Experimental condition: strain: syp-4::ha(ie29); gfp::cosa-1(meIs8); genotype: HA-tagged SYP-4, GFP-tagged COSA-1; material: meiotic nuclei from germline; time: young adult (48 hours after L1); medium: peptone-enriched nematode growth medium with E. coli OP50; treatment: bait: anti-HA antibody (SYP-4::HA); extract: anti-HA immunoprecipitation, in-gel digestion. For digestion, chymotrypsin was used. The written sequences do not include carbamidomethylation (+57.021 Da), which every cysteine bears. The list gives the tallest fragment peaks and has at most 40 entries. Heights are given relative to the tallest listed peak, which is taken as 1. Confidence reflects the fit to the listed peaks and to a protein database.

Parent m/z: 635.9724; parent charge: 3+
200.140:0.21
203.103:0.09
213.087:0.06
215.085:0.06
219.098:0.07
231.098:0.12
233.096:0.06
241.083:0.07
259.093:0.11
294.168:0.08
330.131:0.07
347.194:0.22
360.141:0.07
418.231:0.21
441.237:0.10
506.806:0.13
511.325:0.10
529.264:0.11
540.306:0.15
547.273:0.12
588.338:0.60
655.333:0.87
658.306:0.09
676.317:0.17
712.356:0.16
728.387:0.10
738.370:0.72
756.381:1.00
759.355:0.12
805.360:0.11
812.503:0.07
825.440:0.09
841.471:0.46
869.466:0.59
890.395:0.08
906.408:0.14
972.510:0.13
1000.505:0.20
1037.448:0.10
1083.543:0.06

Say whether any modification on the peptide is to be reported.
No.

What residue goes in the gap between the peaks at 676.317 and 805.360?
The gap comes to 129.043. The residue that fits is glutamate (E), residue mass 129.043.

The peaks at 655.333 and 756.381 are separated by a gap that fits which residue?
Measured gap 101.048 versus residue mass 101.048: a match to threonine (T).

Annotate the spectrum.
| m/z | ion |
|---|---|
| 200.140 | int AK |
| 203.103 | int TE-CO |
| 213.087 | int TE-H2O |
| 215.085 | int MT-H2O |
| 219.098 | y2+ |
| 231.098 | int TE |
| 233.096 | int MT |
| 241.083 | int EE-H2O |
| 259.093 | int EE |
| 294.168 | b2+ |
| 330.131 | int EEA |
| 347.194 | y3+ |
| 360.141 | int TEE |
| 418.231 | y4+ |
| 441.237 | b3+ |
| 529.264 | y5-H2O+ |
| 540.306 | b4+ |
| 547.273 | y5+ |
| 655.333 | b5+ |
| 658.306 | y6-H2O+ |
| 676.317 | y6+ |
| 728.387 | a6+ |
| 738.370 | b6-H2O+ |
| 756.381 | b6+ |
| 805.360 | y7+ |
| 841.471 | a7+ |
| 869.466 | b7+ |
| 906.408 | y8+ |
| 972.510 | a8+ |
| 1000.505 | b8+ |
| 1037.448 | y9+ |
| 1083.543 | b9-H2O+ |

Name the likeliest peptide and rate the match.
1. RHFVDTIMTEEEAKAE [99%]